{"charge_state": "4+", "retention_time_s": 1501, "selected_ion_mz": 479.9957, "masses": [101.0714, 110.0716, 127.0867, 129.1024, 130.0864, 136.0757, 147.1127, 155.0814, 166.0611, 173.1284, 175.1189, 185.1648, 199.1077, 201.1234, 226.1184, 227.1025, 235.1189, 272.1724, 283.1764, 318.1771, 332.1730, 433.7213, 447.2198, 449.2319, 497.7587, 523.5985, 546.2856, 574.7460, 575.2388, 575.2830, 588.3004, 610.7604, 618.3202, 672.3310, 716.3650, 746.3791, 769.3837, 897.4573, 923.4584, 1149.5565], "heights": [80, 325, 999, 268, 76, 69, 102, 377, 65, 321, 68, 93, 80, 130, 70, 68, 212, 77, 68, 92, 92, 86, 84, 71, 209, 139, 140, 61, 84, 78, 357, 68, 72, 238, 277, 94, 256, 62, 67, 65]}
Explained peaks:
147.1127  y1
318.1771  y3
447.2198  y4
575.2830  y5
672.3310  y6
769.3837  y7
433.7213  y8²⁺
923.4584  y9
1149.5565  y11
716.3650  y14²⁺
523.5985  y15³⁺
588.3004  y17³⁺
155.0814  b2
497.7587  b10²⁺
332.1730  b10³⁺
129.1024  y1-H2O
130.0864  y1-NH3
127.0867  a2
199.1077  internal PQ(+0.98)-CO
226.1184  internal PQ
227.1025  internal PQ(+0.98)
235.1189  internal PH
283.1764  internal PGK
101.0714  immonium Q
110.0716  immonium H
Proposed sequence: GPPPHPGKPQ(+0.98)GPPPQEGNK, probability 99%
Mods: deamidation on Q10; Formula: C85H129N25O26; Matched intensity: 76%; Bonds covered: 12 of 18; Protein match: Basic salivary proline-rich protein 3 (PRB3, Q04118); Position in protein: 280-298; Order not fixed by the main ion series: G1-P2, P6-K8, P9-Q10, G17-N18

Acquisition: The sample analysed here came from Homo sapiens. The spectra were recorded with HCD fragmentation.